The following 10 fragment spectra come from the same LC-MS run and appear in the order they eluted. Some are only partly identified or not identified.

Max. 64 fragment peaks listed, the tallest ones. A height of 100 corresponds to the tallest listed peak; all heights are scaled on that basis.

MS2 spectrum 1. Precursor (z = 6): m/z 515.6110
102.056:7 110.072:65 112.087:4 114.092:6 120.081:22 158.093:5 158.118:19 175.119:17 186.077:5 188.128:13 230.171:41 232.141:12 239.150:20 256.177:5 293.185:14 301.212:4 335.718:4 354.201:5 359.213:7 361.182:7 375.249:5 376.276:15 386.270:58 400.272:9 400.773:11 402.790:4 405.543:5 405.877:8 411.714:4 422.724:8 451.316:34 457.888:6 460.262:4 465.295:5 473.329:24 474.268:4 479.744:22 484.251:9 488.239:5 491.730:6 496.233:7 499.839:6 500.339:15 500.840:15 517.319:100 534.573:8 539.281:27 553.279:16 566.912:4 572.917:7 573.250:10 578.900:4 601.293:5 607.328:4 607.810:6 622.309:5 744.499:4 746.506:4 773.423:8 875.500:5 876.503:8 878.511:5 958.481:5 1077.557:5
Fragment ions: 376.276 -> y1, 402.790 -> y3^2, 451.316 -> y4^2, 301.212 -> y4^3, 578.900 -> y6^2, 386.270 -> y6^3, 359.213 -> b1, 422.724 -> b5^2, 958.481 -> b6, 479.744 -> b6^2, 553.279 -> b7^2, 457.888 -> b9^3, 496.233 -> b10^3, 534.573 -> b11^3, 572.917 -> b12^3, 102.056 -> imm(E), 110.072 -> imm(H), 112.087 -> imm(R-NH3), 120.081 -> imm(F), 230.171 -> cleaved tag, 573.250 -> b12^3+i
Top candidate: [+229.1629]-EREAENFHEDDDVDVRPAK[+229.1629]K[+229.1629] selected as M+2, confident, 99%

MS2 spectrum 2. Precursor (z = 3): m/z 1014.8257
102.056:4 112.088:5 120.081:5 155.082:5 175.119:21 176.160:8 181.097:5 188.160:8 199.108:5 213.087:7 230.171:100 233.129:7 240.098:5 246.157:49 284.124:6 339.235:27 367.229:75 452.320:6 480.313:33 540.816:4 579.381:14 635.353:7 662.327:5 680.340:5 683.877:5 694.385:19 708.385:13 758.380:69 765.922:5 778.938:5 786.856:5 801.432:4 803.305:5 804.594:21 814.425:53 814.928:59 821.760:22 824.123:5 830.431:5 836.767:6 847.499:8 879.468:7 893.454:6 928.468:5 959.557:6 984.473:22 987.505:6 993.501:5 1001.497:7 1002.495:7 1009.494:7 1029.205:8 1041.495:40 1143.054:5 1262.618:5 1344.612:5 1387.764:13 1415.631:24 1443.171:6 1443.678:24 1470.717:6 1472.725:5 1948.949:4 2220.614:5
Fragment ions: 175.119 -> y1, 246.157 -> y2, 758.380 -> y7, 984.473 -> y9, 1041.495 -> y10, 1344.612 -> y13, 1415.631 -> y14, 367.229 -> b1, 480.313 -> b2, 579.381 -> b3, 708.385 -> b10^2, 814.425 -> b12^2, 893.454 -> b14^2, 1001.497 -> b16^2, 1143.054 -> b19^2, 847.499 -> b5-NH3, 928.468 -> b15-NH3^2, 339.235 -> a1, 452.320 -> a2, 155.082 -> GP internal, 181.097 -> PT-H2O internal, 199.108 -> PT internal, 213.087 -> PD internal, 284.124 -> PDA internal, 102.056 -> imm(E), 112.088 -> imm(R-NH3), 120.081 -> imm(F), 230.171 -> cleaved tag, 814.928 -> b12^2+i
Top candidate: [+229.1629]-HIVERPYSGFPDASSEGPEPTQGEAR, fairly confident, 90%

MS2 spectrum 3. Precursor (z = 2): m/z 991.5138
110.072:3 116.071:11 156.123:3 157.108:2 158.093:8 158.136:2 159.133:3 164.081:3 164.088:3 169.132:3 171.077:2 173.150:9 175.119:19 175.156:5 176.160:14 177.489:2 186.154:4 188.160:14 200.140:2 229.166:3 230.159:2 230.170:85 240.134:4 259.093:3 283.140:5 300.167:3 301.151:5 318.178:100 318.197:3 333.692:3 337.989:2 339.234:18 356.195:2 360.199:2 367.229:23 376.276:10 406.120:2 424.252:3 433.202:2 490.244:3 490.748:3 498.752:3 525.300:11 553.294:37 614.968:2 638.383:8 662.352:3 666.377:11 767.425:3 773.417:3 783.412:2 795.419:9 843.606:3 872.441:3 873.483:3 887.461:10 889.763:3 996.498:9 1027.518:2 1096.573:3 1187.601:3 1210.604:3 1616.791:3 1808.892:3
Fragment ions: 175.119 -> y1, 318.178 -> y2, 433.202 -> y3, 773.417 -> y6, 887.461 -> y7, 1187.601 -> y10, 367.229 -> b1, 424.252 -> b2, 553.294 -> b3, 666.377 -> b4, 795.419 -> b5, 996.498 -> b7, 498.752 -> b7^2, 157.108 -> y1-H2O, 158.093 -> y1-NH3, 300.167 -> y2-H2O, 301.151 -> y2-NH3, 490.244 -> b7-NH3^2, 339.234 -> a1, 525.300 -> a3, 638.383 -> a4, 767.425 -> a5, 259.093 -> DE[+14.0157] internal, 356.195 -> NLQ internal, 110.072 -> imm(H), 230.170 -> cleaved tag, 490.748 -> b7-NH3^2+i
Top candidate: [+229.1629]-HGEIESNVNLQVDE[+14.0157]R, fairly confident, 90%

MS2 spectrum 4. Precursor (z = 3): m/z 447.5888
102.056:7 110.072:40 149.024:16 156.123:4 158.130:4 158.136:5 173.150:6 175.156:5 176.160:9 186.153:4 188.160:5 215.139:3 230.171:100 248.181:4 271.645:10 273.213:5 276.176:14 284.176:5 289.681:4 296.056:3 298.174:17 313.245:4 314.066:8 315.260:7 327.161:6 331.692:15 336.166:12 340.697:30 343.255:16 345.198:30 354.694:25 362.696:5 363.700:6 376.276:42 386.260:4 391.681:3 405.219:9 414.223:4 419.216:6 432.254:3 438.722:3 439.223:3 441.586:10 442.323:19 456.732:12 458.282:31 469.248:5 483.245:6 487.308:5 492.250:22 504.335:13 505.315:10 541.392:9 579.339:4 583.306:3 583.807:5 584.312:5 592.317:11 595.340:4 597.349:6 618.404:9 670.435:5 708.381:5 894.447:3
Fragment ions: 376.276 -> y1, 504.335 -> y3, 343.255 -> b1, 442.323 -> b2, 541.392 -> b3, 708.381 -> b4, 894.447 -> b6, 487.308 -> y3-NH3, 391.681 -> y5-H2O^2, 315.260 -> a1, 441.586 -> parent-H2O^3, 102.056 -> imm(E), 230.171 -> cleaved tag
Top candidate: [+229.1629]-IVVEEGAK[+229.1629] with a calcium ion in place of two protons (+37.947 Da) (unlocalised), fairly confident, 90%

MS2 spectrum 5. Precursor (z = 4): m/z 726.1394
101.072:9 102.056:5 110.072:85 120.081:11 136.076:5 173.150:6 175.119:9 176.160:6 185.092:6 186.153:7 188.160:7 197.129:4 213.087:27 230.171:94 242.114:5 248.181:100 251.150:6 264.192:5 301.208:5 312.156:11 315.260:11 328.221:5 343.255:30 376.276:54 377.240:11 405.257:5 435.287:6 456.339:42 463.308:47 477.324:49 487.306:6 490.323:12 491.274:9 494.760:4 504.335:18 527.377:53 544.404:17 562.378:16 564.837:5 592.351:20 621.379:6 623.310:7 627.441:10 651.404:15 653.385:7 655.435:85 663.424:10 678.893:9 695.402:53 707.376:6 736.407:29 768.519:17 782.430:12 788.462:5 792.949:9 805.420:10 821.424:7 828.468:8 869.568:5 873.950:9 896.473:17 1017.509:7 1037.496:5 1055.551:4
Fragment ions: 376.276 -> y1, 343.255 -> b1, 456.339 -> b2, 527.377 -> b3, 655.435 -> b4, 768.519 -> b5, 869.568 -> b6, 695.402 -> b11-NH3^2, 315.260 -> a1, 627.441 -> a4, 101.072 -> imm(Q), 102.056 -> imm(E), 110.072 -> imm(H), 230.171 -> cleaved tag
Top candidate: [+229.1629]-ILAQITGTEHLTESENDNTK[+100.0160]K[+229.1629] selected as M+1, tentative, 40%

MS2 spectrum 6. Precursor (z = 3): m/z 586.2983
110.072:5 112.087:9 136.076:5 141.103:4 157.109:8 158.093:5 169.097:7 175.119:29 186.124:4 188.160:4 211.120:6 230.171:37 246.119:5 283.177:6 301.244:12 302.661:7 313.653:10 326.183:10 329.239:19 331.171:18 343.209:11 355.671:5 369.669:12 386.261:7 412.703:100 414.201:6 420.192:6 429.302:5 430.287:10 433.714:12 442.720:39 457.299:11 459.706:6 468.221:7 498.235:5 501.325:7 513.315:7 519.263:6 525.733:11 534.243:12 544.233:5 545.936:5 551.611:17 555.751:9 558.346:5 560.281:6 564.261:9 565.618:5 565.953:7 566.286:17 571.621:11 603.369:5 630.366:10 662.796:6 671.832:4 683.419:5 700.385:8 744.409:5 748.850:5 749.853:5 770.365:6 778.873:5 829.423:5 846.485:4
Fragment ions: 175.119 -> y1, 343.209 -> y3, 513.315 -> y5, 683.419 -> y7, 846.485 -> y8, 564.261 -> y10^2, 329.239 -> b1, 430.287 -> b2, 501.325 -> b3, 630.366 -> b4, 744.409 -> b5, 157.109 -> y1-H2O, 158.093 -> y1-NH3, 326.183 -> y3-NH3, 498.235 -> y9-H2O^2, 555.751 -> y10-NH3^2, 301.244 -> a1, 112.087 -> imm(R-NH3), 136.076 -> imm(Y), 230.171 -> cleaved tag
Top candidate: [+229.1629]-VTAENEYGIGLPAR + a calcium ion in place of two protons (+37.947 Da) (site open), fairly confident, 90%

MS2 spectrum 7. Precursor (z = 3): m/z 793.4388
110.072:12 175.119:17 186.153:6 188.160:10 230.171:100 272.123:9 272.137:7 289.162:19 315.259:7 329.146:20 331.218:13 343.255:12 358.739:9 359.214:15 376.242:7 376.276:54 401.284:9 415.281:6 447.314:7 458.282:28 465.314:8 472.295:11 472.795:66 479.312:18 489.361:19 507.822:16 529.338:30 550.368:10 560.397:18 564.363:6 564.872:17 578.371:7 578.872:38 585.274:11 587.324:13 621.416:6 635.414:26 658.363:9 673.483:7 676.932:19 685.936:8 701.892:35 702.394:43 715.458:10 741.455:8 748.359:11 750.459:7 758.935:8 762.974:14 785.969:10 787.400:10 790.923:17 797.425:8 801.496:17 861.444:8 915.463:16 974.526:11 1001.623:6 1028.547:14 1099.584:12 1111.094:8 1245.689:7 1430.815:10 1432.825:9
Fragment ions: 175.119 -> y1, 289.162 -> y2, 748.359 -> y6, 861.444 -> y7, 974.526 -> y8, 359.214 -> b1, 358.739 -> b2^2, 415.281 -> b3^2, 479.312 -> b4^2, 507.822 -> b5^2, 564.363 -> b6^2, 701.892 -> b8^2, 272.137 -> y2-NH3, 331.218 -> a1, 230.171 -> cleaved tag, 702.394 -> b8^2+i
Top candidate: [+229.1629]-EK[+229.1629]LQGLC[+57.0215]DLLTQTENR selected as M+2, confident, 99%

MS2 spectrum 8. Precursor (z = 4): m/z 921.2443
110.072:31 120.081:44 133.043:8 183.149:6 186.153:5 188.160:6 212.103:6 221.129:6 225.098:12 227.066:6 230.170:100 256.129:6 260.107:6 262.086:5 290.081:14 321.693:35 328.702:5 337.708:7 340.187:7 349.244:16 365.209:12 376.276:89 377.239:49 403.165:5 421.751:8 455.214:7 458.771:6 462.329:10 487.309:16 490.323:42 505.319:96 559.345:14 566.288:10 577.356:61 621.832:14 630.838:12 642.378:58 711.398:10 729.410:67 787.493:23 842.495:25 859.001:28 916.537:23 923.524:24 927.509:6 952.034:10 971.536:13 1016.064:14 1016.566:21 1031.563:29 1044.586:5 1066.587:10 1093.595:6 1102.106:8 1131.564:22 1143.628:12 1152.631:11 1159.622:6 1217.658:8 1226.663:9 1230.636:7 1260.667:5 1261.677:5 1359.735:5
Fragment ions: 376.276 -> y1, 505.319 -> y2, 642.378 -> y3, 321.693 -> y3^2, 729.410 -> y4, 365.209 -> y4^2, 842.495 -> y5, 421.751 -> y5^2, 971.536 -> y6, 1131.564 -> y7, 566.288 -> y7^2, 1230.636 -> y8, 1261.677 -> y18^2, 377.239 -> b1, 490.323 -> b2, 577.356 -> b3, 787.493 -> b5, 916.537 -> b6, 1031.563 -> b7, 1159.622 -> b8, 1260.667 -> b9, 1359.735 -> b10, 859.001 -> b11^2, 923.524 -> b12^2, 952.034 -> b13^2, 1016.064 -> b14^2, 1066.587 -> b15^2, 1102.106 -> b16^2, 1152.631 -> b17^2, 487.309 -> y2-H2O, 711.398 -> y4-H2O, 559.345 -> b3-H2O, 1093.595 -> b16-NH3^2, 1143.628 -> b17-H2O^2, 1217.658 -> b18-NH3^2, 349.244 -> a1, 462.329 -> a2, 225.098 -> SH internal, 260.107 -> VC[+57.0215] internal, 262.086 -> C[+57.0215]E-CO internal, 290.081 -> C[+57.0215]E internal, 340.187 -> PLE internal, 403.165 -> C[+57.0215]EL internal, 455.214 -> PLED internal, 110.072 -> imm(H), 120.081 -> imm(F), 133.043 -> imm(C(cam)), 230.170 -> cleaved tag, 1016.566 -> b14^2+i
Top candidate: [+229.1629]-FISPLEDQTVK[+229.1629]EGQTATFVC[+57.0215]ELSHEK[+229.1629] selected as M+1, confident, 99%

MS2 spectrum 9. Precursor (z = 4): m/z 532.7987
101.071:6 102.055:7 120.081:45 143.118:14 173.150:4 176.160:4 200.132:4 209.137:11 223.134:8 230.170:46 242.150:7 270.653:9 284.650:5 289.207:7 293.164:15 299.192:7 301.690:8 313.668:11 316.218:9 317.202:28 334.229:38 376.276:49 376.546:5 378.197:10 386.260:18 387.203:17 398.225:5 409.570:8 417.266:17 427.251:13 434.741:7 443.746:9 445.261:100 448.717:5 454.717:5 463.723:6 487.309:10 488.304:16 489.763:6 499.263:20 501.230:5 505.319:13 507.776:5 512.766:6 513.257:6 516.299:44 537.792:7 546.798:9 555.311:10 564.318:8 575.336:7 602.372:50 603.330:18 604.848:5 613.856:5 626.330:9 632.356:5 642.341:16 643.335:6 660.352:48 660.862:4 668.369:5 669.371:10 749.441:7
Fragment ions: 376.276 -> y1, 626.330 -> y3, 313.668 -> y3^2, 387.203 -> y4^2, 443.746 -> y5^2, 507.776 -> y6^2, 564.318 -> y7^2, 613.856 -> y8^2, 317.202 -> b1, 445.261 -> b2, 516.299 -> b3, 603.330 -> b4, 660.352 -> b5, 378.197 -> y4-H2O^2, 434.741 -> y5-H2O^2, 555.311 -> y7-H2O^2, 604.848 -> y8-H2O^2, 669.371 -> y9-H2O^2, 427.251 -> b2-H2O, 642.341 -> b5-H2O, 289.207 -> a1, 417.266 -> a2, 488.304 -> a3, 575.336 -> a4, 632.356 -> a5, 242.150 -> IQ internal, 101.071 -> imm(Q), 102.055 -> imm(E), 120.081 -> imm(F), 230.170 -> cleaved tag
Top candidate: [+229.1629]-SQASGIEVIQLFPEK[+229.1629] + an aluminium ion in place of three protons (+23.958 Da) (site open), fairly confident, 90%

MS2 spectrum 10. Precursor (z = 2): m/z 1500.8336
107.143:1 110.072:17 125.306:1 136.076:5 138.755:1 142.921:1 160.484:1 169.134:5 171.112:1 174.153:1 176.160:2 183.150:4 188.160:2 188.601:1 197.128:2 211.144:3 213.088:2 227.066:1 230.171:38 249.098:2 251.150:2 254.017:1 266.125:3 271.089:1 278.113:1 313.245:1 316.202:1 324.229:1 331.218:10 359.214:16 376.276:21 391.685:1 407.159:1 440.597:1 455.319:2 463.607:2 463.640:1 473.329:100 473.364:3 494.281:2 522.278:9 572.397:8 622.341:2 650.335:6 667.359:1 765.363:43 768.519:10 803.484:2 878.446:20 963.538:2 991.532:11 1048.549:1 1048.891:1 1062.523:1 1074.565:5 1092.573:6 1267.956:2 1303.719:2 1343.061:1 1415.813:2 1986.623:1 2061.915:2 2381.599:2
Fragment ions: 376.276 -> y1, 473.329 -> y2, 572.397 -> y3, 768.519 -> y5, 359.214 -> b1, 522.278 -> b2, 650.335 -> b3, 765.363 -> b4, 878.446 -> b5, 991.532 -> b6, 1092.573 -> b7, 455.319 -> y2-H2O, 1074.565 -> b7-H2O, 331.218 -> a1, 494.281 -> a2, 622.341 -> a3, 963.538 -> a6, 169.134 -> PV-CO internal, 183.150 -> PL-CO internal, 197.128 -> PV internal, 211.144 -> PL internal, 251.150 -> LH internal, 266.125 -> HQ internal, 324.229 -> PLL internal, 407.159 -> YQD internal, 110.072 -> imm(H), 136.076 -> imm(Y), 230.171 -> cleaved tag
Top candidate: [+229.1629]-EYQDLLTPLLHQTTEGYPVVPK[+229.1629] selected as M+1, confident, 99%

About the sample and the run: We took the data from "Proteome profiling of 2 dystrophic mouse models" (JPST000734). Organism: Mus musculus. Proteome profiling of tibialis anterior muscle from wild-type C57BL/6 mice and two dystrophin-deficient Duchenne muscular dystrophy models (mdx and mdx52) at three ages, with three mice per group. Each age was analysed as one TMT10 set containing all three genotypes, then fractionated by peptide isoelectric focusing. Sample conditions: strain: C57BL/6 background; material: tibialis anterior muscle; health: mixed: healthy and Duchenne muscular dystrophy models; time: 16 weeks of age; multiplexed genotypes: wild type, mdx, mdx52 (3 mice each); fraction: IEF fraction 54. enzyme=trypsin. Instrument: Q Exactive (fragmentation by HCD).